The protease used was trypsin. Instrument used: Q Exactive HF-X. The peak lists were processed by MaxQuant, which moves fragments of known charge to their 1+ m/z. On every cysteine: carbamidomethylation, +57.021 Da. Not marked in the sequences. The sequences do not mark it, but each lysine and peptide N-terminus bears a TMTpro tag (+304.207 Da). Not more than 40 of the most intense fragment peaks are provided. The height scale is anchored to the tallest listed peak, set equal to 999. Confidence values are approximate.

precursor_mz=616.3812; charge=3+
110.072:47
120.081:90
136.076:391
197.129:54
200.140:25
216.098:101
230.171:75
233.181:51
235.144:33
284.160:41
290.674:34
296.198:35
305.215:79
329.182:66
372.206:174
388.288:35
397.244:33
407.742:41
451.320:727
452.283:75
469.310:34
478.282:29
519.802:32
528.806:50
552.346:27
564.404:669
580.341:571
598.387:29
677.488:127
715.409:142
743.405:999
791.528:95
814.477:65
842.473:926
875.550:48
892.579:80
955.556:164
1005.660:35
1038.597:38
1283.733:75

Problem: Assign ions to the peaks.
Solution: y1 +K 451.320; y2 +L 564.404; y3 +L 677.488; y4 +N 791.528; y5 +T 892.579; y6 +I 1005.660; b1 +F 452.283; b2 +Q 580.341; b3 +Y 743.405; b4 +V 842.473; b5 +I 955.556; b8 +TNL 1283.733; y5-NH3 875.550; b6-H2O 1038.597; a2 552.346; a3 715.409; a4 814.477; TN internal 216.098; ITN internal 329.182; imm(F) 120.081; imm(Y) 136.076; tag ion 305.215

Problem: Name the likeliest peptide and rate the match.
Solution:
1. FQYVITNLLK, very strong, 99%

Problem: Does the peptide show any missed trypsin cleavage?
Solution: The peptide contains none.

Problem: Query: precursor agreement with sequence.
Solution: The error is +0.2 ppm relative to the theoretical m/z of 616.3811.

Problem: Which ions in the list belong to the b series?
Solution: b1, b2, b3, b4, b5 and b8.

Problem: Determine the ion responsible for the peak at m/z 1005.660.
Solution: m/z 1005.660 = y6; the last 6 residues (ITNLLK), charge 1+.